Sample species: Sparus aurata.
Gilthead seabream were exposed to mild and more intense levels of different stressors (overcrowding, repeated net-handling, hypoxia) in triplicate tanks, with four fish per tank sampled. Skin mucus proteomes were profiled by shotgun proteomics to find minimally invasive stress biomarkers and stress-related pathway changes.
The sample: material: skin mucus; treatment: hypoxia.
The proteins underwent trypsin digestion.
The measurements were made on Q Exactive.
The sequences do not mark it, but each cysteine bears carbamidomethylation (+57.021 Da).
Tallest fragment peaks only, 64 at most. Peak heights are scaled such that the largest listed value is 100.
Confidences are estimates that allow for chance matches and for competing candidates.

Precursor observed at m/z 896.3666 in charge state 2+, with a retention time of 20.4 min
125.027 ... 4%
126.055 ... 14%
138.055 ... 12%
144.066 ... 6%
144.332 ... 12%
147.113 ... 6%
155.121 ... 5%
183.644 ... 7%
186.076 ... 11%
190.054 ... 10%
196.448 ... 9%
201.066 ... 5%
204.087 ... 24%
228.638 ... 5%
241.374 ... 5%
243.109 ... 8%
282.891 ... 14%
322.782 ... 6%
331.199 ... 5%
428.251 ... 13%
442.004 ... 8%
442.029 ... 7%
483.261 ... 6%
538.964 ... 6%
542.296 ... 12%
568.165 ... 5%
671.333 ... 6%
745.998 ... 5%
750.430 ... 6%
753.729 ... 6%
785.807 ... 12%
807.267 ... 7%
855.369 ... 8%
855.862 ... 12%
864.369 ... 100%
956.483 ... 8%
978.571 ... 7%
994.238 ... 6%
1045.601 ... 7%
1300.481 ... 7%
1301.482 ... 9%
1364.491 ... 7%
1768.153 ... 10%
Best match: (ac)-M(ox)NQCEDREEGGPPSK, probability 0.99
Modified residues: acetylation on the N-terminus and oxidation on M1 | Bond coverage: 7 of 14 | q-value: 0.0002 | Precursor neutral mass: 1790.719 Da | Order not shown by the fragments: N2-D6, R7-E8, P13-S14
Ions assigned: y1 +K = 147.11, y3 +PS = 331.20, y4 +P = 428.25, y6 +GG = 542.30, y7 +E = 671.33, y9 +RE = 956.48, b1 +(ac)-M(ox) = 190.05, b11 = 1364.49, p-CH4SO^2 = 864.37